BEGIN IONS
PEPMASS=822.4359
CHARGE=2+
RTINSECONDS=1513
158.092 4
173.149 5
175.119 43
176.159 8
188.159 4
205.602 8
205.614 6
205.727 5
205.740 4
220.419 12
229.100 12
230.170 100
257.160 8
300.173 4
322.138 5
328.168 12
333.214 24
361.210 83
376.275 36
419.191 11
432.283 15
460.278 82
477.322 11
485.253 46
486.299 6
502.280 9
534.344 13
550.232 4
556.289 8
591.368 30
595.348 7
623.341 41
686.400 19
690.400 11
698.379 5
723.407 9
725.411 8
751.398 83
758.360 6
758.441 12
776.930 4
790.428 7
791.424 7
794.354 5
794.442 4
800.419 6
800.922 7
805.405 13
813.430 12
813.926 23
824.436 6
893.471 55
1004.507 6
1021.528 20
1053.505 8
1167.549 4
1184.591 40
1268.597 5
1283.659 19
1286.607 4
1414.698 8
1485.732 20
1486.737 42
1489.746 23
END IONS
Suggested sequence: (+229.16)-MVYQAAC(+57.02)GGTK(+229.16)
Reliability: 99%
Modified residues: a TMT 6/10/11-plex tag on the N-terminus, carbamidomethylation on C7 and a TMT 6/10/11-plex tag on K11 | Molecular formula: C65[13C]8H120N16[15N]2O20S2 | Monoisotopic mass: 1642.8577 Da | Mass error: -0.3 ppm | Explained intensity: 63%
Fragment matches:
230.170 whole tag
333.214 a1
361.210 b1
376.275 y1
432.283 a2
460.278 b2
477.322 y2
534.344 y3
591.368 y4
595.348 a3
623.341 b3
723.407 a4
751.398 b4
805.405 b5-NH3
813.430 precursor-H2O++
813.926 precursor-NH3++
893.471 b6
1004.507 y8-NH3
1021.528 y8
1053.505 b7
1167.549 b9
1184.591 y9
1268.597 b10
1283.659 y10

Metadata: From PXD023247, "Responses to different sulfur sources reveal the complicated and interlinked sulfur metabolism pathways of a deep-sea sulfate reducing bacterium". Species: Oceanidesulfovibrio marinus. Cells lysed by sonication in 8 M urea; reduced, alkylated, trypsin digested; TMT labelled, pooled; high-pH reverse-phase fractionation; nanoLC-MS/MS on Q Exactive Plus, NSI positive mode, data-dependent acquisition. Sample details: run type: fraction series; strain: CS1; material: cells. Proteins were proteolysed with trypsin. Tandem mass spectra were obtained on Q Exactive Plus by means of HCD fragmentation.